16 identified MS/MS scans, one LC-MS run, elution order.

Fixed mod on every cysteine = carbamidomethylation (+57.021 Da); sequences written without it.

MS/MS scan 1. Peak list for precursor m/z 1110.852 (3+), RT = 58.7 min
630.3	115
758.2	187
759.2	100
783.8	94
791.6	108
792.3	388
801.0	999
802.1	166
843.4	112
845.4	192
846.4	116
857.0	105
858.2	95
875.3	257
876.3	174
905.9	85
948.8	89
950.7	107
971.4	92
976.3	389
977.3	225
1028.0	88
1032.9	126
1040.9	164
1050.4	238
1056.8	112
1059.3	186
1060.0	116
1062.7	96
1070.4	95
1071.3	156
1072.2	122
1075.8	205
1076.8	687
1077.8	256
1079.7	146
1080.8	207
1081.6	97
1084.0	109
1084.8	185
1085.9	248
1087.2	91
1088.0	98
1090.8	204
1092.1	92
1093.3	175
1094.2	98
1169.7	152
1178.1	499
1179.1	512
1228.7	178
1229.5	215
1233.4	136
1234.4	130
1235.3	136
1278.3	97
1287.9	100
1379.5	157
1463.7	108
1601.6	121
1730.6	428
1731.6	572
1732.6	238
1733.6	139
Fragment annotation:
630.3 b6
758.2 b7
759.2 b7+i
792.3 b16-NH3^2 or b16-H2O^2
801.0 b16^2
845.4 b8
846.4 b8+i
875.3 y8
876.3 y8+i
905.9 b18^2
976.3 y9
977.3 y9+i
1071.3 b10
1072.2 b10+i
1178.1 b23^2
1228.7 b24^2
1233.4 y11
1234.4 y11+i
1730.6 y16
1731.6 y16+i
Interpretation: KSSVDIQSPEGGDNSVPLSSIEQTPNEESSNV
Estimated confidence: 90%
Other possibilities: none
Calculated monoisotopic mass: 3329.5383 Da
Intensity explained: 44%
Order not fixed by the main ion series: K1-I6, P9-E10, G11-V16, P17-L18, S19-I21, E22-Q23, P25-V32

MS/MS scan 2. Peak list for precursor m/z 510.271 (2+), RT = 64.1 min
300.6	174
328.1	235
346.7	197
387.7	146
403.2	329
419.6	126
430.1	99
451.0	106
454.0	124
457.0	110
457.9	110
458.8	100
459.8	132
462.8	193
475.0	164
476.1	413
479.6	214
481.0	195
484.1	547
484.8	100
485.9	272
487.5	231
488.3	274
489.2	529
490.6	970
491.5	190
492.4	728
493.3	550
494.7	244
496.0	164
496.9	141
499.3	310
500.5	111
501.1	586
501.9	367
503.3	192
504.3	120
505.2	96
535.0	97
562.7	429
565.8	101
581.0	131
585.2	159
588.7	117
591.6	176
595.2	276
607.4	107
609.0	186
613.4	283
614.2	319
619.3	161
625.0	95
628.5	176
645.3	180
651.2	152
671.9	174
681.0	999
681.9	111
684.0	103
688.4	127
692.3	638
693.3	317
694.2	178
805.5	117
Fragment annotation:
328.1 b3
403.2 y6^2
501.1 prec-H2O^2
585.2 b5
595.2 y4
692.3 y5
693.3 y5+i
805.5 y6
Interpretation: VDLPCFLR
Estimated confidence: 90%
Other possibilities: none
Calculated monoisotopic mass: 1018.5270 Da
Intensity explained: 17%
Order not fixed by the main ion series: V1-D2, F6-R8

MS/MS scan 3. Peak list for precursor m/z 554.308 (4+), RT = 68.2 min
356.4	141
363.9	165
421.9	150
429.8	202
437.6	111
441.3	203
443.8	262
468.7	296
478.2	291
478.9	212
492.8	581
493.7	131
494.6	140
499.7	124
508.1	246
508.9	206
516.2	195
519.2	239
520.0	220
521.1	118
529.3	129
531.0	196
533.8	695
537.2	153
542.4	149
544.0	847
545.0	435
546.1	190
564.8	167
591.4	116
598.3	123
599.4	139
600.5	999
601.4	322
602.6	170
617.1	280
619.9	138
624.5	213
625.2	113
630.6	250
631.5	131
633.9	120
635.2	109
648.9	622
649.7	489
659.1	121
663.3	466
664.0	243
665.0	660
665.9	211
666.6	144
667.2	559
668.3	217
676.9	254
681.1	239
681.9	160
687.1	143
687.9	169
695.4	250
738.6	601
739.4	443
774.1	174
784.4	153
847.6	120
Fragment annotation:
443.8 b8^2 or y12^3
492.8 y13^3
544.0 y10^2
564.8 b10^2
600.5 y11^2
630.6 b11^2
665.0 y12^2
687.1 b12^2
738.6 y13^2
774.1 y14^2
847.6 y15^2
Interpretation: VHNVAFAFELMLDGGLKKPK
Estimated confidence: 90%
Other possibilities: none
Calculated monoisotopic mass: 2213.2031 Da
Intensity explained: 29%
Order not fixed by the main ion series: V1-A5, D13-K20

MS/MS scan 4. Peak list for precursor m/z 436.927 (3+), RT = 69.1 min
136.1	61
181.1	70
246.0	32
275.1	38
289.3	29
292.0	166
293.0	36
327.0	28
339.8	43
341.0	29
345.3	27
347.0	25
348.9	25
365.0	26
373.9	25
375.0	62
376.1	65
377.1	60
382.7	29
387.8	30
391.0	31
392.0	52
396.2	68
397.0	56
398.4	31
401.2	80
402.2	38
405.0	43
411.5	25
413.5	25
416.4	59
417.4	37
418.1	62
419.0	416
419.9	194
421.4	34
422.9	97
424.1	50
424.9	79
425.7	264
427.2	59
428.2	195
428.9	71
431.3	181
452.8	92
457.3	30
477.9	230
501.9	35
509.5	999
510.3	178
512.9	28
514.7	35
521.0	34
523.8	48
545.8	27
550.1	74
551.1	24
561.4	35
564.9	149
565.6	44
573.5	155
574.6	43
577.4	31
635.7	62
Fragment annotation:
292.0 b2
431.3 prec-H2O^3
452.8 y7^2
509.5 y8^2
573.5 y9^2
Interpretation: YQLLLKDFLR
Estimated confidence: 99%
Other possibilities: none
Calculated monoisotopic mass: 1307.7602 Da
Intensity explained: 29%
Order not fixed by the main ion series: L4-R10

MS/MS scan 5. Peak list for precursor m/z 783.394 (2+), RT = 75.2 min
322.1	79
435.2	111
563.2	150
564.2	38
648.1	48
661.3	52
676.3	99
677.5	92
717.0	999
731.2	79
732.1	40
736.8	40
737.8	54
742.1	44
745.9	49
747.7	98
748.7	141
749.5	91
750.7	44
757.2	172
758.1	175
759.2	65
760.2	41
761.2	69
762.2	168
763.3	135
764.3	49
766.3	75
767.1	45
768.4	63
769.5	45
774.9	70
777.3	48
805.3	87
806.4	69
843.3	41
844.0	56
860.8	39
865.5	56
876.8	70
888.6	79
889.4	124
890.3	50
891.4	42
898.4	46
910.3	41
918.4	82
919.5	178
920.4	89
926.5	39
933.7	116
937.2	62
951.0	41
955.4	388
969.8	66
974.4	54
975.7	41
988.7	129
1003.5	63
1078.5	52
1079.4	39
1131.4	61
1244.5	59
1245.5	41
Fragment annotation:
322.1 y2
435.2 y3
563.2 y4
564.2 y4+i
648.1 b5
661.3 y10^2
676.3 y5
761.2 b6
805.3 y6
918.4 y7
1003.5 b8
1078.5 y8
1079.4 y8+i
1131.4 b9
1244.5 b10
1245.5 b10+i
Interpretation: MLDQCLELQLFR
Estimated confidence: 90%
Other possibilities: none
Calculated monoisotopic mass: 1564.7742 Da
Intensity explained: 19%
Order not fixed by the main ion series: M1-L2, D3-Q4, F11-R12

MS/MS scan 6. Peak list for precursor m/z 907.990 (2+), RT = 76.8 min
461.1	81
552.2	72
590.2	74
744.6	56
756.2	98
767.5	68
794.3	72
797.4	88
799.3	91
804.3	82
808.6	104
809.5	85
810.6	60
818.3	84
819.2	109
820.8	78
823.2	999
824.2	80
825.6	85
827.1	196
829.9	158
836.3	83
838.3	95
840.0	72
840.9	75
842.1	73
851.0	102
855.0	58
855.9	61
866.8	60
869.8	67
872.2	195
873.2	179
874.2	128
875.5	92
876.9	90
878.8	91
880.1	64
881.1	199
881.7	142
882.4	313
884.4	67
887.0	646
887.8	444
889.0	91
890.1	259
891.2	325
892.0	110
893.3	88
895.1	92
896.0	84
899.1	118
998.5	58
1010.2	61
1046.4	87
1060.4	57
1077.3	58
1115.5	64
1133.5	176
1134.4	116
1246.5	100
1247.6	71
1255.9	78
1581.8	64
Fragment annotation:
461.1 y4
552.2 b5-NH3
590.2 y5
818.3 y7
884.4 b8
899.1 prec-H2O^2
1046.4 y9
1115.5 y10-H2O
1133.5 y10
1134.4 y10+i
1246.5 y11
1247.6 y11+i
1581.8 b14
Interpretation: QVLEVLSDLDLEQVSK
Estimated confidence: 90%
Other possibilities: none
Calculated monoisotopic mass: 1813.9673 Da
Intensity explained: 14%
Order not fixed by the main ion series: Q1-V5, D10-L11, Q13-V14, S15-K16

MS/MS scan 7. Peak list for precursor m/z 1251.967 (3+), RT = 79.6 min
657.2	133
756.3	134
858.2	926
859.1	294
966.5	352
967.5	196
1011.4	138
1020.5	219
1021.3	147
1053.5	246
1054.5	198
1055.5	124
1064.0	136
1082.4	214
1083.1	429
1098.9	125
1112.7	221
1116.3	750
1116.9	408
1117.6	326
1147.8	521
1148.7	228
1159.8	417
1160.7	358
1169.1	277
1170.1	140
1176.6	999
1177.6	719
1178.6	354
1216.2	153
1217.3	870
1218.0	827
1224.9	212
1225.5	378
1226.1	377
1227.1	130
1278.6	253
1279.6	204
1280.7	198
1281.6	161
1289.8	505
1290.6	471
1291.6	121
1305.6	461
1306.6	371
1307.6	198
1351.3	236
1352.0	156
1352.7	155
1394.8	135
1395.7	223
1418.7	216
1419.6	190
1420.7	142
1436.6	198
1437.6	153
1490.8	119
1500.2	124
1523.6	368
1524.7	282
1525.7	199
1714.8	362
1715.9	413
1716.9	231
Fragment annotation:
657.2 y5
756.3 y6
966.5 y8
967.5 y8+i
1011.4 b19-H2O^2
1020.5 b19^2
1053.5 b9
1054.5 b9+i
1116.3 y19^2
1159.8 y20^2
1176.6 y10
1177.6 y10+i
1216.2 b23-H2O^2
1225.5 b23^2
1278.6 b12
1279.6 b12+i
1289.8 b24^2
1305.6 y11
1306.6 y11+i
1351.3 y25^2
1394.8 b26^2
1418.7 y12 or b14-H2O
1436.6 b14
1437.6 b14+i
1490.8 b28-H2O^2
1500.2 b28^2
1523.6 b15
1524.7 b15+i
1714.8 y15
1715.9 y15+i
Interpretation: VLALYNQHNPGASASPCCVPQALEPLPIVYYVGR
Estimated confidence: 90%
Other possibilities: none
Calculated monoisotopic mass: 3752.8807 Da
Intensity explained: 48%
Order not fixed by the main ion series: V1-N9, P10-A12, S13-A14, P16-V19, P20-L23, P25-L26, P27-I28, Y30-R34

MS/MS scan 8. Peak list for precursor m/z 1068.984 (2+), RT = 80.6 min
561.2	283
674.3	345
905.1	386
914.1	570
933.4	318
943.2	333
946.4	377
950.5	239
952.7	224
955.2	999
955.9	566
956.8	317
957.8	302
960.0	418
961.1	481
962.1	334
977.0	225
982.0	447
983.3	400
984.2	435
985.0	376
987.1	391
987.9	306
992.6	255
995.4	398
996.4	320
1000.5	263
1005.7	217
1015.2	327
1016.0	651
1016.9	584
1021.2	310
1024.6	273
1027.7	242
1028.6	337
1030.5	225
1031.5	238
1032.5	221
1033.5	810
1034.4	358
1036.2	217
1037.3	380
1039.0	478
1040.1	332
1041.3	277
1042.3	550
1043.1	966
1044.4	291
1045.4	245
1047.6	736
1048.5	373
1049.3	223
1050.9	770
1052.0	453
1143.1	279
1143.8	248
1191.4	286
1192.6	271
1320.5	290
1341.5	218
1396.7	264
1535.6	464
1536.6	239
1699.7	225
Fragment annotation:
561.2 y4
674.3 y5
914.1 y14^2
946.4 b7
995.4 y15^2
1031.5 y8
1191.4 y9
1192.6 y9+i
1320.5 y10
1535.6 y12
1536.6 y12+i
Interpretation: FYQYSQECEDILEWVK
Estimated confidence: 90%
Other possibilities: none
Calculated monoisotopic mass: 2135.9510 Da
Intensity explained: 16%
Order not fixed by the main ion series: Q3-Y4, S5-Q6, E9-I11, E13-K16

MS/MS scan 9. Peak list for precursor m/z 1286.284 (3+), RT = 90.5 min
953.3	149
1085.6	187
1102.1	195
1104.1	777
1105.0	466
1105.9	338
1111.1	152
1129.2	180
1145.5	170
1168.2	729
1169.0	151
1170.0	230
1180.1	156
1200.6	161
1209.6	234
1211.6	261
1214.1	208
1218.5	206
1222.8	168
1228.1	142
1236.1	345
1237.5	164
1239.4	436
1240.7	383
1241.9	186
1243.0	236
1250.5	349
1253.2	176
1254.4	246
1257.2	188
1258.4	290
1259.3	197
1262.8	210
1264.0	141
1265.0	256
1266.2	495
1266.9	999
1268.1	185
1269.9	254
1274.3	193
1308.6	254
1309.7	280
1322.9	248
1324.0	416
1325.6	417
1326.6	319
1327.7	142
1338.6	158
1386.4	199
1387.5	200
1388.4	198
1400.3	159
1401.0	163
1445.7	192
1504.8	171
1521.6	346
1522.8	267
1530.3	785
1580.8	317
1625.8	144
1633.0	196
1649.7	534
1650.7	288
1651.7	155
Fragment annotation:
1104.1 y19^2
1111.1 b19^2
1168.2 y20^2
1236.1 b21^2
1239.4 y11
1266.2 y22^2
1308.6 b11-H2O
1386.4 y12
1387.5 y24^2
Interpretation: ELETVRELLENPVQPINDMSYFGCLDSVMENSK
Estimated confidence: 85%
Other possibilities: QLETVRELLENPVQPINDMSYFGCLDSVMENSK isolated at M+1, 5%
The fragments do not clearly separate these candidates.
Calculated monoisotopic mass: 3855.8005 Da
Intensity explained: 20%
Order not fixed by the main ion series: E1-L9, E10-N11, P12-V13, P15-M19, S20-Y21, G23-K33

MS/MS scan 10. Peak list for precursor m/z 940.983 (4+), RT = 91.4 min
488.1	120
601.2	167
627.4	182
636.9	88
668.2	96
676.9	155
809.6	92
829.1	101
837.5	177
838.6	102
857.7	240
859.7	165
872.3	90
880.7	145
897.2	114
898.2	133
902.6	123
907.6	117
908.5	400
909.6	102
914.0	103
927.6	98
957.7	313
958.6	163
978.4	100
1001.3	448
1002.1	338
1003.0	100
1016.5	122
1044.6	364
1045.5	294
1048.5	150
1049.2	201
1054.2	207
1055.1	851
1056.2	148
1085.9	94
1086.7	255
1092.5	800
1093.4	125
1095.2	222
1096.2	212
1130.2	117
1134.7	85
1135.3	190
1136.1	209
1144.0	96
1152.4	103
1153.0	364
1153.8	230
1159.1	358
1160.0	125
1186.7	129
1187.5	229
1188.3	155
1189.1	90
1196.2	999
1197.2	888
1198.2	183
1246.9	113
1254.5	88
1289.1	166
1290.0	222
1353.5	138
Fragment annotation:
488.1 b5
601.2 b6
837.5 b16^2
857.7 y13^2
957.7 y15^2
978.4 y25^3
1001.3 y16^2
1044.6 y17^2
1095.2 y18^2
1153.0 y19^2 or b22-H2O^2
1159.1 y30^3
1196.2 y20^2
1289.1 y22^2
1353.5 y23^2
Interpretation: SSIAELNNNIQSVSDTSSVTFQYLTLLKDMWKK
Estimated confidence: 99%
Other possibilities: none
Calculated monoisotopic mass: 3759.9029 Da
Intensity explained: 30%
Order not fixed by the main ion series: S1-I3, A4-E5, N9-I10, S12-V13, S14-D15, V19-T20, F21-K33

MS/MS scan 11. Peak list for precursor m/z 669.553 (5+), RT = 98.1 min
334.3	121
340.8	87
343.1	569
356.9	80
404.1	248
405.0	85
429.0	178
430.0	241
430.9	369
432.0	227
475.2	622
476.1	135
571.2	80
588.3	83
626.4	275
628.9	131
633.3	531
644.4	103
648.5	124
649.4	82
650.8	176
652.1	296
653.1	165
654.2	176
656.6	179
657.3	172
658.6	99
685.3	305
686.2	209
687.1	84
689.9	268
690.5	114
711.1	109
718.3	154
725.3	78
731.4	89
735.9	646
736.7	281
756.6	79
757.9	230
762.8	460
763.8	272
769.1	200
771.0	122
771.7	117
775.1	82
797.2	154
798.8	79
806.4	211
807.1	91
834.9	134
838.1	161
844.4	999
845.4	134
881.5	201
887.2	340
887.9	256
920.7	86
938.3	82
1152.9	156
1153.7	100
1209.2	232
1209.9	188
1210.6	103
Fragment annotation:
343.1 y7^2
404.1 y4
405.0 y4+i
475.2 y5
476.1 y5+i
571.2 y6-NH3
588.3 y6
644.4 b6
685.3 y7
844.4 b23^3
887.2 b24^3
1152.9 b21^2
1209.2 b22^2
Interpretation: EGISQEALHTQMLTAVQEISHLIEPLASAAR
Estimated confidence: 90%
Other possibilities: none
Calculated monoisotopic mass: 3342.7242 Da
Intensity explained: 30%
Order not fixed by the main ion series: E1-E6, A7-H21, S28-R31

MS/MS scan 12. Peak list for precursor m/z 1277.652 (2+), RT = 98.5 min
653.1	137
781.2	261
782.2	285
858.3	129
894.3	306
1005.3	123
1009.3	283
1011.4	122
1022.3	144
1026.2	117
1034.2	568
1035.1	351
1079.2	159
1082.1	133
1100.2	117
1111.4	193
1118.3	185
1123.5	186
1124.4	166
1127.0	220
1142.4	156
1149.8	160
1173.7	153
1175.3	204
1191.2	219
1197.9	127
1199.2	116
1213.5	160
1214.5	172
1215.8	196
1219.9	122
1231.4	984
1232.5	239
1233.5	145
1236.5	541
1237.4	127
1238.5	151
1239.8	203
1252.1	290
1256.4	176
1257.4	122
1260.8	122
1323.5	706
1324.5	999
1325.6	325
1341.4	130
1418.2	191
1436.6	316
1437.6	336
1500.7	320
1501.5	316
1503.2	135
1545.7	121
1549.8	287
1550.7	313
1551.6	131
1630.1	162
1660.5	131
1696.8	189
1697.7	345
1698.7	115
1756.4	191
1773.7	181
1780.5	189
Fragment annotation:
653.1 y5
781.2 y7
858.3 b8
894.3 y8
1005.3 b9
1009.3 y9
1034.2 y18^2
1118.3 b10
1213.5 b11-H2O
1231.4 b11
1232.5 b11+i
1236.5 y11
1237.4 y11+i
1323.5 y12
1436.6 y13
1437.6 y13+i
1545.7 b14
1549.8 y14
1550.7 y14+i
1696.8 y15
1773.7 b16
Interpretation: TGVTEPCIFLISNLDLGAFDFPK
Estimated confidence: 90%
Other possibilities: none
Calculated monoisotopic mass: 2553.2825 Da
Intensity explained: 43%
Order not fixed by the main ion series: T1-E5, P6-I8, N13-L14, G17-A18, F19-K23

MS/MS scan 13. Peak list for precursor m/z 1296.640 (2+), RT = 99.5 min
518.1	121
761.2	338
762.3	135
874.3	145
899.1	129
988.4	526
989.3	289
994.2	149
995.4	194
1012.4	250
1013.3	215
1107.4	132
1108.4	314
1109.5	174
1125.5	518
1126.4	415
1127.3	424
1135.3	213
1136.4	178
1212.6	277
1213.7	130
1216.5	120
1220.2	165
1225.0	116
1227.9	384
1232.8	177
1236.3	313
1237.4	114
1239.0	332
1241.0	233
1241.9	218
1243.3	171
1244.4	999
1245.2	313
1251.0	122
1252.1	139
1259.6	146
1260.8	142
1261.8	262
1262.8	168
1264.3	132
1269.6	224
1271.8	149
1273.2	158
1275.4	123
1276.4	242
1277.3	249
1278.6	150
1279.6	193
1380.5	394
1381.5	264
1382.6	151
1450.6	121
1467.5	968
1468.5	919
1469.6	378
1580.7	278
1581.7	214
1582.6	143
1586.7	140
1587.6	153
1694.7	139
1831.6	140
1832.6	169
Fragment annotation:
518.1 y4
761.2 y6
762.3 y6+i
874.3 y7
899.1 b8
988.4 y8
989.3 y8+i
995.4 b9-NH3
1012.4 b9
1107.4 b10-H2O
1108.4 b10-NH3
1109.5 b10-NH3+i
1125.5 b10
1126.4 b10+i
1135.3 y9
1136.4 y9+i
1212.6 b11
1213.7 b11+i
1236.3 y10
1237.4 y10+i
1239.0 y22^2
1380.5 y12
1381.5 y12+i
1467.5 y13
1468.5 y13+i
1580.7 y14
1581.7 y14+i
1586.7 b15-H2O
1587.6 b15-NH3
Interpretation: DLNDLAQELISSGTFNIDQIEEK
Estimated confidence: 99%
Other possibilities: none
Calculated monoisotopic mass: 2591.2603 Da
Intensity explained: 53%
Order not fixed by the main ion series: L2-E8, S12-G13, D18-Q19, I20-K23

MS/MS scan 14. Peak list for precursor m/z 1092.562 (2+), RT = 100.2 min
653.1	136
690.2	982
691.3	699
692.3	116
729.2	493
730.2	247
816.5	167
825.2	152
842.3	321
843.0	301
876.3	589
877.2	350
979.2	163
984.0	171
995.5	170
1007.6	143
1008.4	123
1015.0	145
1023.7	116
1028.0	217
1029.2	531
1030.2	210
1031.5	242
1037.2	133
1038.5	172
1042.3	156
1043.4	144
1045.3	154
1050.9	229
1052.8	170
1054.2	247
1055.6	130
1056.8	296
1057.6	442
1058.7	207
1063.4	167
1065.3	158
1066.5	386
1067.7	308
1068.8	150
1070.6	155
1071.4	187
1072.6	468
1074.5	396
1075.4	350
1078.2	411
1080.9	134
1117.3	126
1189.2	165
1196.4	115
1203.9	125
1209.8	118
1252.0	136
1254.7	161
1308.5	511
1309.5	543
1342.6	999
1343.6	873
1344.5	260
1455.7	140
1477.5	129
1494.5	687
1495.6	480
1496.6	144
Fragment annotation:
690.2 y5
729.2 b6
730.2 b6+i
825.2 b7-NH3
842.3 b7
876.3 y6
877.2 y6+i
1028.0 y16^2
1308.5 b11
1342.6 y10
1343.6 y10+i
1455.7 y11
1477.5 b12-NH3
1494.5 b12
1495.6 b12+i
Interpretation: (+42.01)-SVQENELPQQLWPWIFK
Estimated confidence: 90%
Other possibilities: none
Calculated monoisotopic mass: 2183.1051 Da
Intensity explained: 39%
Order not fixed by the main ion series: V2-E6, P8-L11, P13-K17

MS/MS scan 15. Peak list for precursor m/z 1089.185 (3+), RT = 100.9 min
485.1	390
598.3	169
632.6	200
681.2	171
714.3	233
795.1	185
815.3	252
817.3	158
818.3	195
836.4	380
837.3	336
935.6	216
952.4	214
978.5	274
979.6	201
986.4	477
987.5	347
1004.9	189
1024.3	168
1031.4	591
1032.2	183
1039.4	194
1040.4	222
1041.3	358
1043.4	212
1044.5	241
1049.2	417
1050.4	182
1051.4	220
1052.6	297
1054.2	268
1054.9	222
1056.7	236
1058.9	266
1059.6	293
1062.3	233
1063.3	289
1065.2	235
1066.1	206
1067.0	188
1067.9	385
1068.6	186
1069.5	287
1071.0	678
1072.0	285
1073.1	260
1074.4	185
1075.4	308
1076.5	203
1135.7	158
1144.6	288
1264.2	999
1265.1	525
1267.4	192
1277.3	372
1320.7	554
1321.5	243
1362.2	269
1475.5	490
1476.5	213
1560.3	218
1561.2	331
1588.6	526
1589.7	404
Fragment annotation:
714.3 y7
815.3 y8
978.5 y9
979.6 y9+i
1044.5 b17^2
1135.7 b19-H2O^2
1144.6 b19^2
1475.5 b25^2
1560.3 b27^2
Interpretation: SDFDMVDYLNELRESCLEAYTGIVQGLK
Estimated confidence: 90%
Other possibilities: none
Calculated monoisotopic mass: 3264.5319 Da
Intensity explained: 12%
Order not fixed by the main ion series: S1-L17, E18-A19, G22-Q25, G26-L27

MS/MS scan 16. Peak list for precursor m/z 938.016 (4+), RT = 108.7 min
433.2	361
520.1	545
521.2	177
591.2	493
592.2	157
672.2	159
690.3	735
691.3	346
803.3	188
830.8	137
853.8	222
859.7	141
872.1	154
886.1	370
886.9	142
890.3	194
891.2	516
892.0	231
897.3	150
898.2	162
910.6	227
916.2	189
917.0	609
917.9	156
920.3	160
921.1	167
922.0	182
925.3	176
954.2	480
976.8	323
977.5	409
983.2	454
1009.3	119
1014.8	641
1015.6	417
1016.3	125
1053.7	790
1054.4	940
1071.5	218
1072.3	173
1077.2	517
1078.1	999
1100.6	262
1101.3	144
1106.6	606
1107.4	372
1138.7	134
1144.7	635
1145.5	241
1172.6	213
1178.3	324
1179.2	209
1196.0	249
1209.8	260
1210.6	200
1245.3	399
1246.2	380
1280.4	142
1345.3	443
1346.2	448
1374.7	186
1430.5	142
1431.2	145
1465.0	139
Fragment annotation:
433.2 y5
520.1 y6
521.2 y6+i
591.2 y7
592.2 y7+i
690.3 y8
691.3 y8+i
803.3 y9
859.7 b25^3
890.3 y10
897.3 b9-H2O or b26^3
916.2 b27^3
1053.7 b31^3
1077.2 b32^3
1178.3 b36^3
1209.8 b23^2
1245.3 b24^2
1345.3 b26^2
1430.5 b28^2
Interpretation: APSQLALFSVSDKTGLVEFARSLASLGLSLVASGGTAK
Estimated confidence: 90%
Other possibilities: none
Calculated monoisotopic mass: 3748.0411 Da
Intensity explained: 32%
Order not fixed by the main ion series: A1-L23, G34-T36, A37-K38

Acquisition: Proteolytic enzyme: trypsin. Fragmentation used: CID. Fragment masses are of low resolution, good to about 0.5 m/z.